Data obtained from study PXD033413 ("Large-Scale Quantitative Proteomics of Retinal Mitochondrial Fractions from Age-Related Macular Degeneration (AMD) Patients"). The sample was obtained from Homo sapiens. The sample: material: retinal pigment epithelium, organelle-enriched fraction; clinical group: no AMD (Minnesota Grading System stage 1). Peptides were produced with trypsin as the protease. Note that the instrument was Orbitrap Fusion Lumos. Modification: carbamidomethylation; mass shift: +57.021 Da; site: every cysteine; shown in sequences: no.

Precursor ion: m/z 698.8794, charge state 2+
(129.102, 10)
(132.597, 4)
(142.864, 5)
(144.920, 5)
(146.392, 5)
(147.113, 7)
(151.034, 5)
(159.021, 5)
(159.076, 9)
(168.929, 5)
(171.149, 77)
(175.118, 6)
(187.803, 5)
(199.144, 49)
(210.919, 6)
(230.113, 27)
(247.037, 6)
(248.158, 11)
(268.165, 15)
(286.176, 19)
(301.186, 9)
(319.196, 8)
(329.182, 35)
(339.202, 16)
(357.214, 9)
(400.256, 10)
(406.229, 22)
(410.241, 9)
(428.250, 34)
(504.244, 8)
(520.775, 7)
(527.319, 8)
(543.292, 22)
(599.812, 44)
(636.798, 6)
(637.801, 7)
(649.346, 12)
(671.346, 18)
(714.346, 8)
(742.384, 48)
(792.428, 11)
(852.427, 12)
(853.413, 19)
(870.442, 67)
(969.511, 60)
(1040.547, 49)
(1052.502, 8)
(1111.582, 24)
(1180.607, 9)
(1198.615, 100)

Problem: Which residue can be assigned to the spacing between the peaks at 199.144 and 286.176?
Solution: The distance between the peaks is 87.032, which fits the residue mass of serine (S), 87.032.

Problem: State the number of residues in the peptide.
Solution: Its length is 14 residues.

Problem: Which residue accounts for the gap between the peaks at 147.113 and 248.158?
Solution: It works out to 101.045, which fits threonine (T) (residue mass 101.048).

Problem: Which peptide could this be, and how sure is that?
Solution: {"VVSAAVQAQHSATK": "very strong, 99%"}

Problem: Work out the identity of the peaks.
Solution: [(129.10, "y(1)-H2O+"), (147.11, "y(1)+"), (159.08, "internal-SA"), (171.15, "a(2)+"), (199.14, "b(2)+"), (230.11, "internal-SAA"), (248.16, "y(2)+"), (268.17, "b(3)-H2O+"), (286.18, "b(3)+"), (301.19, "y(3)-H2O+"), (319.20, "y(3)+"), (329.18, "internal-VSAA"), (339.20, "b(4)-H2O+"), (357.21, "b(4)+"), (400.26, "a(5)+"), (406.23, "y(4)+"), (410.24, "b(5)-H2O+"), (428.25, "b(5)+"), (520.78, "y(10)++"), (527.32, "b(6)+"), (543.29, "y(5)+"), (599.81, "y(12)++"), (649.35, "y(13)++"), (671.35, "y(6)+"), (742.38, "y(7)+"), (852.43, "y(8)-H2O+"), (853.41, "y(8)-NH3+"), (870.44, "y(8)+"), (969.51, "y(9)+"), (1040.55, "y(10)+"), (1111.58, "y(11)+"), (1180.61, "y(12)-H2O+"), (1198.62, "y(12)+")]

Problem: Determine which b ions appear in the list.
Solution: b2, b3, b4, b5 and b6.

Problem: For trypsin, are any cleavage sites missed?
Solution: The peptide contains none.

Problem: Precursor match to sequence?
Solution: The theoretical m/z is 698.8808, which gives an error of -2.0 ppm.

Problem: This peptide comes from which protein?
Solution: Rab3 GTPase-activating protein non-catalytic subunit (RAB3GAP2, Q9H2M9), residues 1220 to 1233.